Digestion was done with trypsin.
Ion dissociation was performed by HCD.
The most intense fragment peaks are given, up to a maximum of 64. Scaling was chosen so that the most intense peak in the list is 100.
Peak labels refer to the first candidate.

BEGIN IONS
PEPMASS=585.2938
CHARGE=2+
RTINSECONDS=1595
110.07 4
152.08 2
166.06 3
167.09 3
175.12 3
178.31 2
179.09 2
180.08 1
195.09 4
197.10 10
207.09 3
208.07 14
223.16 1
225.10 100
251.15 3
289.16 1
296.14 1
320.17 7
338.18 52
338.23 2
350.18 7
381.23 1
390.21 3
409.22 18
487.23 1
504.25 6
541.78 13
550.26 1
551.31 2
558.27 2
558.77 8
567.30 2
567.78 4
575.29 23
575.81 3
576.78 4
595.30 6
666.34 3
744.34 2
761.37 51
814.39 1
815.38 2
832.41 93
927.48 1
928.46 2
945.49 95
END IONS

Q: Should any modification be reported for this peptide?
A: No, nothing to report.

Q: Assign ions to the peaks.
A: 110.07 = imm. H, 175.12 = y1, 197.10 = a2, 207.09 = b2-H2O, 223.16 = int HL-CO, 225.10 = b2, 251.15 = int HL, 289.16 = y2, 320.17 = b3-H2O, 338.18 = b3, 381.23 = a4, 390.21 = y3, 409.22 = b4, 487.23 = y4-NH3, 504.25 = y4, 541.78 = y9^2, 558.27 = y5-NH3, 567.30 = a5, 575.29 = y5, 576.78 = precursor-NH3^2, 595.30 = b5, 666.34 = b6, 744.34 = y6-NH3, 761.37 = y6, 815.38 = y7-NH3, 832.41 = y7, 927.48 = y8-H2O, 928.46 = y8-NH3, 945.49 = y8

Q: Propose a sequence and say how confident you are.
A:
1. SHLAWANTNR: 99%

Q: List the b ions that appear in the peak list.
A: b2, b3, b4, b5 and b6.

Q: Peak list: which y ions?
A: y1, y2, y3, y4, y5, y6, y7, y8 and y9.

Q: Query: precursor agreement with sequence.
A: Expected m/z 585.2942; deviation -0.6 ppm.